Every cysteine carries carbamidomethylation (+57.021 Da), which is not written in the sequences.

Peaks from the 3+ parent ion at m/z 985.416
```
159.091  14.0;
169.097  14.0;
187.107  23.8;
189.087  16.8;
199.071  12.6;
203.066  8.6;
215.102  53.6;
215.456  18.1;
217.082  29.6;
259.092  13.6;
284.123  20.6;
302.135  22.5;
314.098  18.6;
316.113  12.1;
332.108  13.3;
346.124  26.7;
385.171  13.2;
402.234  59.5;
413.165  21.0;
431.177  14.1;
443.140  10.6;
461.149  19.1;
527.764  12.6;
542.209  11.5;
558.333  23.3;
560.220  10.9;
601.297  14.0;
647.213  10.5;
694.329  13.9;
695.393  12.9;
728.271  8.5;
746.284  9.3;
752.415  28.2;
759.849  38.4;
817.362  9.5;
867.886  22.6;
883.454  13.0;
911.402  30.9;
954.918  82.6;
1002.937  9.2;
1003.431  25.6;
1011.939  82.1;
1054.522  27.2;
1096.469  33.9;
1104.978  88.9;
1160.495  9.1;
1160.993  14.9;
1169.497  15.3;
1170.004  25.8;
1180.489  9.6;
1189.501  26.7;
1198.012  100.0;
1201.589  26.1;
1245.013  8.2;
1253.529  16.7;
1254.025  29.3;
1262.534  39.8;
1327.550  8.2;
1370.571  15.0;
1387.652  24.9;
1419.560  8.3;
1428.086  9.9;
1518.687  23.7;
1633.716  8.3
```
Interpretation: no peptide assigned
Measured neutral mass: 2953.226 Da

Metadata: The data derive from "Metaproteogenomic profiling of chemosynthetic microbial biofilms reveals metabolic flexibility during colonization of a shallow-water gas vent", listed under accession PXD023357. Sample details: organism: microbial mat metagenome (Epsilon- and Gammaproteobacteria); material: filamentous microbial biofilm; setting: shallow-water marine gas vent, about 3 m depth; extract: total protein, Laemmli buffer and urea, in-gel trypsin digest; method: label-free nanoLC-MS/MS, C18, Q Exactive HF, data-dependent acquisition. Protein digestion was performed with trypsin.